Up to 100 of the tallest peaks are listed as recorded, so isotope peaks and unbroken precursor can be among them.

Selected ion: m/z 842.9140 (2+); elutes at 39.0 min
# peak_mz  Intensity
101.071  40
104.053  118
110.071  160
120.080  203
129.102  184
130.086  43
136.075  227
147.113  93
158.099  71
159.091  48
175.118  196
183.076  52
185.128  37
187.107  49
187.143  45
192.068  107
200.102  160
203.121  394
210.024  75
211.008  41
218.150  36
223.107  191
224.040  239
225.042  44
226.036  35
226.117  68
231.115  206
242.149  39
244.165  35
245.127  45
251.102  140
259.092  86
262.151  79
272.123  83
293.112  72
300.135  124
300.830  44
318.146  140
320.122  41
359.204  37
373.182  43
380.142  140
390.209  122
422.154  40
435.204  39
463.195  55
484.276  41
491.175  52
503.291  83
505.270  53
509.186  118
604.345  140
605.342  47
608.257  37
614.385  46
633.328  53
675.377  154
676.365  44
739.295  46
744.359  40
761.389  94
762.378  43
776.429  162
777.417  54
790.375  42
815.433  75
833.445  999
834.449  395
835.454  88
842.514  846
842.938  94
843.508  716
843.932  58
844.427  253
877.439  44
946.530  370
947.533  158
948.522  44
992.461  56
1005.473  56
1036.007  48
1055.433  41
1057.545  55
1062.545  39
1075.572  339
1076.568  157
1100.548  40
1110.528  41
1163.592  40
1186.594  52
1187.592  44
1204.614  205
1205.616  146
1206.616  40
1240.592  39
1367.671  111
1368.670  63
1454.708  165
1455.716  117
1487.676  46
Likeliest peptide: MVSYEEIGTATIQSR [confident, 99%]
PTMs: none | Explained intensity: 56% | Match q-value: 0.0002 | Order not fixed by the main ion series: M1-V2
Fragment ions: 833.445 [y(8)]; 834.449 [y(8) 13C]; 203.121 [a(2)]; 946.530 [y(9)]; 1075.572 [y(10)]; 136.075 [imm Y]; 231.115 [b(2)]; 1204.614 [y(11)]; 175.118 [y(1)]; 223.107 [internal-SY-CO]; 1454.708 [y(13)]; 776.429 [y(7)]; 947.533 [y(9) 13C]; 1076.568 [y(10) 13C]; 675.377 [y(6)]; 1205.616 [y(11) 13C]; 604.345 [y(5)]; 318.146 [b(3)]; 251.102 [internal-SY]; 380.142 [internal-SYE]; 300.135 [b(3)-H2O]; 390.209 [y(3)]; 104.053 [imm M]; 509.186 [internal-SYEE]; 1455.716 [y(13) 13C]; 1367.671 [y(12)]; 835.454 [y(8) 13C2]; 259.092 [internal-EE]; 503.291 [y(4)]; 262.151 [y(2)]; 815.433 [y(8)-H2O]; 293.112 [internal-YE]; 1368.670 [y(12) 13C]; 463.195 [b(4)-H2O]; 1186.594 [y(11)-H2O]; 187.107 [internal-VS]; 739.295 [b(6)]; 245.127 [y(2)-NH3]; 1187.592 [y(11)-H2O 13C]; 373.182 [y(3)-NH3]; 101.071 [imm Q]; 422.154 [internal-YEE]; 1206.616 [y(11) 13C2]; 242.149 [internal-IQ]
Apparently also in the isolation window: YTVLDREDKPTSSKPGAPFITSTLQQAASTR (4+, m/z 842.19): 505.270 [y(5)]; 633.328 [y(6)]; 761.389 [y(7)]; 877.439 [b(7)]; 992.461 [b(8)]; 1062.545 [y(10)]; 1163.592 [y(11)]

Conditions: Digested with trypsin. Tandem mass spectra were obtained on Q Exactive HF.